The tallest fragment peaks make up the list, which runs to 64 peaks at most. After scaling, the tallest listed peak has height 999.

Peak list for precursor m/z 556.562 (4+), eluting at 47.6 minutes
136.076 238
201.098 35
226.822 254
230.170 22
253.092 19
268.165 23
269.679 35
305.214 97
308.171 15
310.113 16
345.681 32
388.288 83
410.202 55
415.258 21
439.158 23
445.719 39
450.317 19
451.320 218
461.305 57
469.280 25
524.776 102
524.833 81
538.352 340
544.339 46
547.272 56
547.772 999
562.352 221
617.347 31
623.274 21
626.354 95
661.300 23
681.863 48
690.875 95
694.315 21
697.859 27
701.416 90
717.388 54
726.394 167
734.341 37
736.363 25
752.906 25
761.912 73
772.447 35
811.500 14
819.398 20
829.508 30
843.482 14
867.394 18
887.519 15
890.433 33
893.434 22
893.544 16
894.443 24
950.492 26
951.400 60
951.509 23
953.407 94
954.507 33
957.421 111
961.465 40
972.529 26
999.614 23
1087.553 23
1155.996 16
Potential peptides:
#1 EK(+304.21)PAVLGHDEAAYSK(+304.21) [99%]
Modified residues: a TMTpro tag on K2 and a TMTpro tag on K15
Chemical formula: C87[13C]14H161N21[15N]4O30
Explained intensity: 46%
Precursor neutral mass: 2222.219 Da
Residues whose order the peaks leave open: E1-K2, P3-V5, L6-G7
Labelled peaks: 538.352: y2, 136.076: Y immonium, 562.352: b2, 451.320: y1, 726.394: b11^2, 305.214: whole tag, 690.875: b10^2, 626.354: b9^2, 701.416: y3, 761.912: b12^2, 717.388: b11-H2O^2, 681.863: b10-H2O^2, 544.339: b2-H2O, 269.679: y2^2, 772.447: y4, 617.347: b9-H2O^2, 829.508: b5, 697.859: y10^2, 972.529: y6, 752.906: b12-H2O^2, 439.158: int. GHDE, 999.614: b7, 1087.553: y7, 268.165: int. PAV, 415.258: b5^2, 253.092: int. HD, 310.113: int. GHD, 308.171: int. LGH, 811.500: b5-H2O, 843.482: y5

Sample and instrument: Digestion was done with trypsin. Data were collected on Orbitrap Fusion Lumos.